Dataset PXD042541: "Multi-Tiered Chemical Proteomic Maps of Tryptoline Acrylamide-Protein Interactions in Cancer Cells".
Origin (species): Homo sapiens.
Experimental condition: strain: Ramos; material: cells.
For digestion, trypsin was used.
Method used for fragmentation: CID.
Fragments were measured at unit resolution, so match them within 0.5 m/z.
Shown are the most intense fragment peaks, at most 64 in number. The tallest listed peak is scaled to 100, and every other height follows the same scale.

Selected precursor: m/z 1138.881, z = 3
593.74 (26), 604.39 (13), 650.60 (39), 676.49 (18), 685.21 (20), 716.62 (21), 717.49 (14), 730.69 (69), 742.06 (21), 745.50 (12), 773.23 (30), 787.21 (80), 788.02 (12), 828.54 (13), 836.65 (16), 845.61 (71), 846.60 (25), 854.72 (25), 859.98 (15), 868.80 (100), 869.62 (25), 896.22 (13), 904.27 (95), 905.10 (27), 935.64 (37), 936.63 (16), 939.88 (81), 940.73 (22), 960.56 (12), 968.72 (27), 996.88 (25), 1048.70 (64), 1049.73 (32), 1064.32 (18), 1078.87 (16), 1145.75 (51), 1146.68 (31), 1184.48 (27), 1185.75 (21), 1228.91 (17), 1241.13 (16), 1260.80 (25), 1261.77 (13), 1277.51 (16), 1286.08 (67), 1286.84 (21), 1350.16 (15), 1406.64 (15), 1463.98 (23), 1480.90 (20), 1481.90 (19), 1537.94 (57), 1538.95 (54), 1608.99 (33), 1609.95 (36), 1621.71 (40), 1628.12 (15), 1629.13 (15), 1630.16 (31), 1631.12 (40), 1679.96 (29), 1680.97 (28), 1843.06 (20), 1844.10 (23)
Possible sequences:
1. (+304.21)-SGAGVC(+57.02)VLHNC(+57.02)IYAAGGYDGQDQLNSVER (confidence 0.99)
Share of listed intensity explained: 71% | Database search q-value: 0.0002 | From protein: Kelch-like ECH-associated protein 1 (KEAP1, Q14145) | Location: 508-536 | Species: Homo sapiens
Marked peaks:
| m/z | ion |
|---|---|
| 604.39 | y5 |
| 845.61 | y7 |
| 960.56 | y8 |
| 1145.75 | y10 |
| 1260.80 | y11 |
| 1480.90 | y13 |
| 1537.94 | y14 |
| 1608.99 | y15 |
| 1679.96 | y16 |
| 1843.06 | y17 |
| 1184.48 | y21 2+ |
| 676.49 | b5 |
| 836.65 | b6 |
| 935.64 | b7 |
| 1048.70 | b8 |
| 1185.75 | b9 |
| 593.74 | b9 2+ |
| 650.60 | b10 2+ |
| 730.69 | b11 2+ |
| 787.21 | b12 2+ |
| 868.80 | b13 2+ |
| 904.27 | b14 2+ |
| 939.88 | b15 2+ |
| 996.88 | b17 2+ |
| 1286.08 | b22 2+ |
| 1406.64 | b24 2+ |
| 828.54 | y7-NH3 |
| 846.60 | y7 iso1 |
| 936.63 | b7 iso1 |
| 1049.73 | b8 iso1 |
| 1146.68 | y10 iso1 |
| 1261.77 | y11 iso1 |
| 1481.90 | y13 iso1 |
| 1538.95 | y14 iso1 |
| 1609.95 | y15 iso1 |
| 1680.97 | y16 iso1 |
| 1844.10 | y17 iso1 |